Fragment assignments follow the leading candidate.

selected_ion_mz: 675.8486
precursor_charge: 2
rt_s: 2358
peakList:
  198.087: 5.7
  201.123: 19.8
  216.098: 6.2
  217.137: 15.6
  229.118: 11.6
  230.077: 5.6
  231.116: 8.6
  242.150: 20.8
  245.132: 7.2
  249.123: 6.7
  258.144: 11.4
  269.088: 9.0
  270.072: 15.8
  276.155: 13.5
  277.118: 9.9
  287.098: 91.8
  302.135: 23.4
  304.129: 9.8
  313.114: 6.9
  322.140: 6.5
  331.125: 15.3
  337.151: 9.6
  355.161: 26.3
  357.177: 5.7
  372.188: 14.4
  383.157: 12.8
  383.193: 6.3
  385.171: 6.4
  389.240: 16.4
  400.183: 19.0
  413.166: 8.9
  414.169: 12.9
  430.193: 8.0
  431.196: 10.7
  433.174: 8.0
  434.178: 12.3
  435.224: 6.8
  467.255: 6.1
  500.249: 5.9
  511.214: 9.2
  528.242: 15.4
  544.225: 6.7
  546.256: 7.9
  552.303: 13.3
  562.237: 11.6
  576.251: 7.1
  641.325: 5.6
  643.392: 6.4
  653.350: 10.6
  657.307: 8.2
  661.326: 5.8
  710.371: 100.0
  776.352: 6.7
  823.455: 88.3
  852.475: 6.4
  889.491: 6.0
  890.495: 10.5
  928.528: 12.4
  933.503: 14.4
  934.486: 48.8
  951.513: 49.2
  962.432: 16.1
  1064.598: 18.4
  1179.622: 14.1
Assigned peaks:
276.155  y2
389.240  y3
552.303  y4
653.350  y5
710.371  y6
823.455  y7
951.513  y8
1064.598  y9
1179.622  y10
287.098  b3
400.183  b4
528.242  b5
641.325  b6
258.144  y2-H2O
933.503  y8-H2O
934.486  y8-NH3
467.255  y8-H2O²⁺
269.088  b3-H2O
270.072  b3-NH3
383.157  b4-NH3
511.214  b5-NH3
372.188  a4
500.249  a5
201.123  int DL-CO
229.118  int DL
230.077  int ND
242.150  int LQ
304.129  int GTY-H2O
322.140  int GTY
357.177  int DLQ
435.224  int IGTY
Likeliest peptide: GNDLQIGTYLEK, near certain, 99%
Chemical formula: C59H95N15O21; Calculated mass: 1349.6827 Da; Share of listed intensity explained: 68%; Cleavages seen: 9 of 11; Protein's organism: Chaetomium thermophilum; Residues whose order the peaks leave open: G1-N2, E11-K12

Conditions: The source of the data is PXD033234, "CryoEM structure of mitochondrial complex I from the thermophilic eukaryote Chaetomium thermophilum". The analysed material came from Thermochaetoides thermophila. Mitochondrial complex I was purified from the thermophilic fungus Chaetomium thermophilum for a cryo-EM structure study. A single proteomic run checks the protein composition of the purified complex. Digestion of the proteins employed trypsin. Spectra were acquired by HCD fragmentation; the instrument was Orbitrap Fusion Lumos.